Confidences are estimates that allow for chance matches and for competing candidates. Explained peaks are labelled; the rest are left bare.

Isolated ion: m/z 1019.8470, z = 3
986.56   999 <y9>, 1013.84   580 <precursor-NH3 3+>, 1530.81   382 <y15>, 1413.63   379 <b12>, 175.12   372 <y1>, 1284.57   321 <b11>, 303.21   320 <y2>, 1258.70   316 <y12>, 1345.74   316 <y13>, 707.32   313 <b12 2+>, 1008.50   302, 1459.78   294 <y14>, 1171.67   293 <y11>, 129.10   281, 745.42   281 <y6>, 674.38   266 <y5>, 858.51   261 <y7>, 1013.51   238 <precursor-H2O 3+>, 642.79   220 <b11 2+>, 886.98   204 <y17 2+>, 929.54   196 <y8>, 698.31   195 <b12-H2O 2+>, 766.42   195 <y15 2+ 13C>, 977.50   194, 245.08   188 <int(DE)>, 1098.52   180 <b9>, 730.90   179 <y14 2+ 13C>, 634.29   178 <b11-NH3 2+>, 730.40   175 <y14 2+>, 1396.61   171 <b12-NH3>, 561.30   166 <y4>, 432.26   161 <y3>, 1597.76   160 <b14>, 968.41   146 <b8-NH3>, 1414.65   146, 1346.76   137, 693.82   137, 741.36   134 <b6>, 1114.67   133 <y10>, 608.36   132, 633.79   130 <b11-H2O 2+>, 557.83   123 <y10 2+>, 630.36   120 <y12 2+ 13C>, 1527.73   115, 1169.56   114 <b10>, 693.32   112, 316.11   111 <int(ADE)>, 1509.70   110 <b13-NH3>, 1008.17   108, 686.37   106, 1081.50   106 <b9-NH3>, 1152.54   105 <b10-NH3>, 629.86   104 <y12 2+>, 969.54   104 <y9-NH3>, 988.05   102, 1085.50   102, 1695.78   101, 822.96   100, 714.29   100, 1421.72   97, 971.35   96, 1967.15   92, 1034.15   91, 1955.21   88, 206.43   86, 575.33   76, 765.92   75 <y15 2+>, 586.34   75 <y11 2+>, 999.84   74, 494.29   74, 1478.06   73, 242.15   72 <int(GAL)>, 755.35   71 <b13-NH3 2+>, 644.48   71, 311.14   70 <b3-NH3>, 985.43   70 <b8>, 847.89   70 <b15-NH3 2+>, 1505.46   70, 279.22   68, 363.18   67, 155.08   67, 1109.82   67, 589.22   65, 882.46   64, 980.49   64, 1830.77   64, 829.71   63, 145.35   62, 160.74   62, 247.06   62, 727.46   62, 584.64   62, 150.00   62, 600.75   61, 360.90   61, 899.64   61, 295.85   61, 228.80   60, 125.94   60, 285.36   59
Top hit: QAQQERDELADEIANSSGKGALALEEKR picked at isotope +1
Estimated probability: 90%
Calculated monoisotopic mass: 3055.5170 Da; Share of listed intensity explained: 69%; Backbone bonds with an ion: 21 of 27

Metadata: Species sampled: Homo sapiens. Proteins were subjected to digestion with trypsin. Spectra were acquired by HCD fragmentation.